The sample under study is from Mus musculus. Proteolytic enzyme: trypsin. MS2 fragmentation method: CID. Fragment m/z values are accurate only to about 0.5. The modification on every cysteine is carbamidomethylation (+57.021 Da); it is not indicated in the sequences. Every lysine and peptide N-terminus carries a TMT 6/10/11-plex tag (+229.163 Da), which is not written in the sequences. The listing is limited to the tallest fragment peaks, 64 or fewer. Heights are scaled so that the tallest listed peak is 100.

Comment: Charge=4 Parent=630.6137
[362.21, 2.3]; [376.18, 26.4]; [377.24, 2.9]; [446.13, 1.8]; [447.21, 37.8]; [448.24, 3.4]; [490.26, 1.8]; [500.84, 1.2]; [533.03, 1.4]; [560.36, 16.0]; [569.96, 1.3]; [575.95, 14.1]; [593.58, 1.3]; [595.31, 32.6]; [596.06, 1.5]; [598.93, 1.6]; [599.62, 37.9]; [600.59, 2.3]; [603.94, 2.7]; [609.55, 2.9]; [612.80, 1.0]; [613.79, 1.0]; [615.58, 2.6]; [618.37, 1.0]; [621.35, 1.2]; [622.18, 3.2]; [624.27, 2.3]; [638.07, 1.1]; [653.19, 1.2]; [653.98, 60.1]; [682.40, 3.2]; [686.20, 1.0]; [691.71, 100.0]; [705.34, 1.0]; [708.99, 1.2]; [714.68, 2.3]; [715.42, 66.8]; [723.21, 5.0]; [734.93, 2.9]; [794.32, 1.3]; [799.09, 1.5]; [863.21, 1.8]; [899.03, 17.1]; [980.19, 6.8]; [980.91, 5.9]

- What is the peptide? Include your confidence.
  KLAEENPDLQEAYIAK
Assignment confidence: 0.99
Not ruled out: -

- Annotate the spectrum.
  362.21 y4++ | 376.18 y1+ | 377.24 y1+ M+1 | 447.21 y2+ | 448.24 y2+ M+1 | 560.36 y3+ | 682.40 b2-H2O+ | 723.21 y4+ | 734.93 b9++ | 899.03 b12++